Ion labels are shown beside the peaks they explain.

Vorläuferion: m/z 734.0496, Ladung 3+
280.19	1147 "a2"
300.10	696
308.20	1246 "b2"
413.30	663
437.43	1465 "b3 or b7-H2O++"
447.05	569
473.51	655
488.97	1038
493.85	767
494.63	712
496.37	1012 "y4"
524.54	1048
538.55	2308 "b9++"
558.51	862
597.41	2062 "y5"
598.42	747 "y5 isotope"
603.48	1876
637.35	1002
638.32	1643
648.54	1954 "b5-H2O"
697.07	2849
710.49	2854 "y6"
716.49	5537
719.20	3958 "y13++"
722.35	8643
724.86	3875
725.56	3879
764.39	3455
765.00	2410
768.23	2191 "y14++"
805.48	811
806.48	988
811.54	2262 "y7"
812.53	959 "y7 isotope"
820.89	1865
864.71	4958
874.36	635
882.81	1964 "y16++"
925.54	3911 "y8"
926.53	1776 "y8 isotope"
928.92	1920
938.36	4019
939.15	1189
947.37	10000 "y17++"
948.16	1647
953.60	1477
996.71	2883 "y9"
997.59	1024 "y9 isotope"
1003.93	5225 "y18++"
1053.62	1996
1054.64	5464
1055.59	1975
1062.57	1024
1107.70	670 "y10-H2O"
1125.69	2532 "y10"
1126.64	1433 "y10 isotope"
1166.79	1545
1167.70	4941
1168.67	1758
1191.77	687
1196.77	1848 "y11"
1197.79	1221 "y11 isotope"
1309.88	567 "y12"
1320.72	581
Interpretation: (cam)-HIETKPQLAEANTLTYGTR
Reliability: 65%
Other contenders: H(cam)IETKPQLAEANTLTYGTR (20%)
Taxon: Staphylococcus aureus | Observed mass: 2199.127 Da

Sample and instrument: The analysed material came from Staphylococcus aureus subsp. aureus str. Newman. The sample: strain: Newman; material: cells; medium: chemically defined medium without methionine; treatment: methionine addition after methionine deprivation; dose: 10 mM methionine. Proteins were subjected to digestion with trypsin. Expect fragment mass errors of up to 0.5 m/z.